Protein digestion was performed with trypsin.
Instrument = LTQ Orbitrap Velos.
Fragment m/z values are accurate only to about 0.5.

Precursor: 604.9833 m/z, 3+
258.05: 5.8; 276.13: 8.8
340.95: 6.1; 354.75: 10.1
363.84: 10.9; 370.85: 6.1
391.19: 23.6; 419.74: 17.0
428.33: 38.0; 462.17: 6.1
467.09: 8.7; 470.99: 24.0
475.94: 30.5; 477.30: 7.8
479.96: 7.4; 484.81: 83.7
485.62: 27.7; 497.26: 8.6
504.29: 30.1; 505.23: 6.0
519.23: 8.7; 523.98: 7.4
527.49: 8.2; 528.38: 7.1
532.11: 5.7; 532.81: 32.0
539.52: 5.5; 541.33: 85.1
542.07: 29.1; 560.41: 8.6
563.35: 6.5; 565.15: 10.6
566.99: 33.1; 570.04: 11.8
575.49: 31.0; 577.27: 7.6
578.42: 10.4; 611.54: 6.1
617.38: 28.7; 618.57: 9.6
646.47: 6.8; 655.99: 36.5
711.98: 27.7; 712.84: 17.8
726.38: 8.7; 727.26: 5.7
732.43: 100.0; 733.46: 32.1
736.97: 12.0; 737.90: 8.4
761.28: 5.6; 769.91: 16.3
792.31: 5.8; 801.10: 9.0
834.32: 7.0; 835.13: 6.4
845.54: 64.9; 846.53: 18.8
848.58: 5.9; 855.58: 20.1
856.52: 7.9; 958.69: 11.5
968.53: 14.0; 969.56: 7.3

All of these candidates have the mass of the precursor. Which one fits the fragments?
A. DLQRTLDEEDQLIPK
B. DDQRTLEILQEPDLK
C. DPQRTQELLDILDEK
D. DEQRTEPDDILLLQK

Choose C, DPQRTQELLDILDEK.

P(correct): 99%
Fragment annotation: 276.13 y2, 391.19 y3, 504.29 y4, 617.38 y5, 732.43 y6, 845.54 y7, 958.69 y8, 479.96 y8 2+, 736.97 y12 2+, 801.10 y13 2+, 566.99 y14 3+, 497.26 b4, 726.38 b6, 363.84 b6 2+, 855.58 b7, 428.33 b7 2+, 968.53 b8, 484.81 b8 2+, 541.33 b9 2+, 711.98 b12 2+, 470.99 y8-H2O 2+, 475.94 b8-H2O 2+, 646.47 b11-H2O 2+, 505.23 y4 M+1, 618.57 y5 M+1, 733.46 y6 M+1, 846.53 y7 M+1, 856.52 b7 M+1, 969.56 b8 M+1